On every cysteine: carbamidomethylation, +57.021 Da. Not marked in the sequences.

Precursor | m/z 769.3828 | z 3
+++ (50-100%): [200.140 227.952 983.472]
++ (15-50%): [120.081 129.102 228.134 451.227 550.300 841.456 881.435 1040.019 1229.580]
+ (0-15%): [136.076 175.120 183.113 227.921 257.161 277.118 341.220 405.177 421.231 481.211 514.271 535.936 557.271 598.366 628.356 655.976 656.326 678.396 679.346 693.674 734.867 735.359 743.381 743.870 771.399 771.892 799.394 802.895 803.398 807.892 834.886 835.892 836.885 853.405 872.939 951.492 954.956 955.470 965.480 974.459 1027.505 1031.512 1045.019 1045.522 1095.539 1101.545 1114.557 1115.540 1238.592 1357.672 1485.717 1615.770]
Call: NIIGFFEQKDSADYKVFER
Confidence: 90%
Chemical formula: C106H156N26O32
Theoretical neutral mass: 2305.1379 Da
Intensity explained: 67%
Protein: Endoplasmic reticulum resident protein 44 (Erp44, G5AZ30)
Position in protein: 162-180
Species: Heterocephalus glaber
Precursor neutral mass: 2305.127 Da
Residues the ladder does not order: N1-I2, A12-D13, F17-E18
Matched peaks: imm. F at 120.08; imm. Y at 136.08; y1 at 175.12; a2 at 200.14; b2 at 228.13; internal-QK at 257.16; internal-FE at 277.12; b3 at 341.22; internal-FEQ at 405.18; y6^2 at 421.23; y3 at 451.23; internal-GFFE at 481.21; y8^2 at 514.27; y4 at 550.30; y5 at 678.40; y11^2 at 679.35; y17^3 at 693.67; y12-NH3^2 at 734.87; y12^2 at 743.38; y13-NH3^2 at 799.39; b7-H2O at 803.40; y13^2 at 807.89; y6 at 841.46; y14^2 at 881.44; y15^2 at 954.96; y16-H2O^2 at 974.46; y16^2 at 983.47; y8 at 1027.51; y17-NH3^2 at 1031.51; y17^2 at 1040.02; y9 at 1114.56; y10 at 1229.58; y11 at 1357.67; y12 at 1485.72

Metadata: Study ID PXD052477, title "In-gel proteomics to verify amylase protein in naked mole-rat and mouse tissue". Species listed for the study: Mus musculus and Heterocephalus glaber. The sample: extract: in-gel tryptic digest. Cleaved with trypsin. MS instrument: Orbitrap Exploris 480 | fragmentation: HCD.